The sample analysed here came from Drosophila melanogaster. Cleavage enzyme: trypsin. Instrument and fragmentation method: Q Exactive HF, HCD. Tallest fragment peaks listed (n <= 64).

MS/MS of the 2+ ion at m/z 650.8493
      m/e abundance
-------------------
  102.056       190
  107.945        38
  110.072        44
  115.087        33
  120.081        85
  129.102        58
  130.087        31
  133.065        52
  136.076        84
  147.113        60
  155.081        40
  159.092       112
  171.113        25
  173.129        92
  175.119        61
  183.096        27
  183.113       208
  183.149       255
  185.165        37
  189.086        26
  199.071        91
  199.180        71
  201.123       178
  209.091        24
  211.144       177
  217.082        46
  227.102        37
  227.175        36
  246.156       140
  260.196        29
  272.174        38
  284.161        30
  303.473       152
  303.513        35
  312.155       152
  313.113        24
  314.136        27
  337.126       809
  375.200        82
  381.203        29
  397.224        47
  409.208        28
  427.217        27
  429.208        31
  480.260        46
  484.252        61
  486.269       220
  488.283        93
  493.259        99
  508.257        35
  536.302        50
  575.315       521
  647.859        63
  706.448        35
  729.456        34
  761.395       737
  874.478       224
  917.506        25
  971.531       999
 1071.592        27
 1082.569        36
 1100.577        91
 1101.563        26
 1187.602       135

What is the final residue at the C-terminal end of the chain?
R = arginine.

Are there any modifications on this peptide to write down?
Modifications to report: none.

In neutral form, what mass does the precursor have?
Computed: 1299.684 Da. Method: (m/z − 1.00728) × 2.

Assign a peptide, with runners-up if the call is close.
* LSEPLWSIEAR | 0.99

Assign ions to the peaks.
m/z 175.119: y1
m/z 246.156: y2
m/z 375.200: y3
m/z 488.283: y4
m/z 575.315: y5
m/z 761.395: y6
m/z 381.203: y6++
m/z 874.478: y7
m/z 971.531: y8
m/z 486.269: y8++
m/z 1100.577: y9
m/z 1187.602: y10
m/z 201.123: b2
m/z 427.217: b4
m/z 1082.569: y9-H2O
m/z 183.113: b2-H2O
m/z 312.155: b3-H2O
m/z 409.208: b4-H2O
m/z 173.129: a2
m/z 183.149: internal-PL-CO
m/z 189.086: internal-SE-CO
m/z 199.071: internal-SE-H2O
m/z 209.091: internal-EP-H2O
m/z 211.144: internal-PL
m/z 217.082: internal-SE
m/z 227.102: internal-EP
m/z 314.136: internal-SEP
m/z 397.224: internal-PLW
m/z 484.252: internal-PLWS
m/z 102.056: imm(E)
m/z 159.092: imm(W)